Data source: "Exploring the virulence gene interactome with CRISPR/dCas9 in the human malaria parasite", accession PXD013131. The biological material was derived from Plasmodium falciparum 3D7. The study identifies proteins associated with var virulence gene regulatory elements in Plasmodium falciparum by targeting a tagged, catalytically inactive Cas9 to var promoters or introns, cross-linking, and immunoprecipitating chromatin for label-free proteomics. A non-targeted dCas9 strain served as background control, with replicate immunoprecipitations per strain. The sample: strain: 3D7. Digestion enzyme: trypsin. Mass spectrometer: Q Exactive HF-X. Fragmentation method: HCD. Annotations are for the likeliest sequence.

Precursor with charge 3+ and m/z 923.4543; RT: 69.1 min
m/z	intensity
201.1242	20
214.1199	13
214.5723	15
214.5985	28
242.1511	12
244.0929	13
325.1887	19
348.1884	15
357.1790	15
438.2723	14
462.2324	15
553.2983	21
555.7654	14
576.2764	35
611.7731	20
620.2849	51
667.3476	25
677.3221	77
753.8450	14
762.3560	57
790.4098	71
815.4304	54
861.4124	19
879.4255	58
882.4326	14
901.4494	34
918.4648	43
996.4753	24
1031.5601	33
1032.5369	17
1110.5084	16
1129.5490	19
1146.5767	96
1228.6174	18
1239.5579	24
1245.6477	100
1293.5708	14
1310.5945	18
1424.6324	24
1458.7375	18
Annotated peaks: 348.1884: y3, 462.2324: y4, 576.2764: y5, 677.3221: y6, 790.4098: y7, 918.4648: y8, 1031.5601: y9, 1146.5767: y10, 1245.6477: y11, 1458.7375: y13, 325.1887: b3, 438.2723: b4, 553.2983: b5, 667.3476: b6, 882.4326: b8, 996.4753: b9, 1110.5084: b10, 1239.5579: b11, 1310.5945: b12, 1424.6324: b13, 901.4494: y8-NH3, 1129.5490: y10-NH3, 1228.6174: y11-NH3, 1293.5708: b12-NH3, 214.1199: internal NV, 242.1511: internal IQ, 244.0929: internal NE, 357.1790: internal DIQ
Best match: LPNLDNTNNNEANVVDIQLTNNSNK
Probability correct: 0.90
Other possibilities: PLNLDNTNNNEANVVDIQLTNNSNK 0.05
Two adjacent residues could be the other way round.
PTMs: none
Calculated mass: 2767.3373 Da
Precursor error: +1.4 ppm
Matched intensity: 70%
Bond coverage: 19 of 24
Species: Plasmodium falciparum
Residues whose order the peaks leave open: L1-N3, T7-N8, S23-K25